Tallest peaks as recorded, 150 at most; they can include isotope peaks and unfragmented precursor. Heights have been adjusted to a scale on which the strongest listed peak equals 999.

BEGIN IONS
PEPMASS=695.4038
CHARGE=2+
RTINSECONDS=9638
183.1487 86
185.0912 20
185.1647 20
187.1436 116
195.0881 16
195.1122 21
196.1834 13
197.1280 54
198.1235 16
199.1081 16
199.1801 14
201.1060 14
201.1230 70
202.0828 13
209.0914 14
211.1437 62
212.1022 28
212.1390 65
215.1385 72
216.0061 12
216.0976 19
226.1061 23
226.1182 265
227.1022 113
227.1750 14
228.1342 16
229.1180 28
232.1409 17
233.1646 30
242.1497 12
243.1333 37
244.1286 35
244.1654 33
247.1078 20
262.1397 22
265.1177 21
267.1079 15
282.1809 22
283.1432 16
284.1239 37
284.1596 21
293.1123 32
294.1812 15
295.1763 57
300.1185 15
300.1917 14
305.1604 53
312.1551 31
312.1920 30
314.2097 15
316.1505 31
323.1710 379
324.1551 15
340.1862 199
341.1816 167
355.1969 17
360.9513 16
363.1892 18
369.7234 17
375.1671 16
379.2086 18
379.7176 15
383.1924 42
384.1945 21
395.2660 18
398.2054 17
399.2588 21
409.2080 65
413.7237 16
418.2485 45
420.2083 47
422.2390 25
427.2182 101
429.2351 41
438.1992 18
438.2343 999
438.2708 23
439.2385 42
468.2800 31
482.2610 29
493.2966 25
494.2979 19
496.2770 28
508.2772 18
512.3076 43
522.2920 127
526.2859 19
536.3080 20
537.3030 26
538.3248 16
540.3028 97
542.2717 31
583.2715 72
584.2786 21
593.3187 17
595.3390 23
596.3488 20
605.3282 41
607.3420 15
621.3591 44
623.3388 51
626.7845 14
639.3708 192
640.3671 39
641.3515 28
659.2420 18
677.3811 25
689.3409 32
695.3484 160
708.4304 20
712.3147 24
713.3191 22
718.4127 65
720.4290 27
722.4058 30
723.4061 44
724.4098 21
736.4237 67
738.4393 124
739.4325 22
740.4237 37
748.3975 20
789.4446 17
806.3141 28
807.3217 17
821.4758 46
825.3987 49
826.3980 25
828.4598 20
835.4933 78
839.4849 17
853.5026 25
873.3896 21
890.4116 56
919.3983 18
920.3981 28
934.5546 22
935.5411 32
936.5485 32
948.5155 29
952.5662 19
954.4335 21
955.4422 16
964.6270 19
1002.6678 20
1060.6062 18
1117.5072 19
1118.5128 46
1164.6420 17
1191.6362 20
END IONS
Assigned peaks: 244.1286 y2+ | 341.1816 y3+ | 438.2343 y4+ | 537.3030 y5+ | 215.1385 b2+ | 312.1920 b3+ | 641.3515 b6+ | 853.5026 b8+ | 952.5662 b9+ | 226.1182 y2-H2O+ | 227.1022 y2-NH3+ | 323.1710 y3-H2O+ | 324.1551 y3-NH3+ | 1060.6062 y10-H2O+ | 197.1280 b2-H2O+ | 294.1812 b3-H2O+ | 536.3080 b5-H2O+ | 623.3388 b6-H2O+ | 736.4237 b7-H2O+ | 835.4933 b8-H2O+ | 934.5546 b9-H2O+ | 187.1436 a2+ | 282.1809 int. SIV-H2O | 300.1917 int. SIV | 340.1862 int. PIE | 399.2588 int. SIVV | 422.2390 int. VPPQ | 427.2182 int. PIES | 429.2351 int. ESIV | 540.3028 int. PIESI | 639.3708 int. PIESIV | 439.2385 y4+ M+1
Best candidate: TLPIESIVVPPQP
Estimated probability: 0.99
Modifications: none
Elemental formula: C65H108N14O19
Theoretical neutral mass: 1388.7915 Da
Matched intensity: 49%
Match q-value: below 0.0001
Species: Chlorobaculum tepidum
Measured neutral mass: 1388.793 Da
Order not shown by the fragments: T1-L2, I4-S6, I7-V8, Q12-P13

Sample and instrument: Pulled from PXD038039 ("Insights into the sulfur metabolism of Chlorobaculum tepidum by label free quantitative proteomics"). Sample source (organism): Chlorobaculum tepidum TLS. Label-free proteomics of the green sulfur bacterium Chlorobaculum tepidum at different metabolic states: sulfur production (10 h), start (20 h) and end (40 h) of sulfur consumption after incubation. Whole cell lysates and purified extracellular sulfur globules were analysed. The sample: material: whole cell lysate; time: 20 hours post incubation. Enzyme: trypsin. Frag. method: HCD.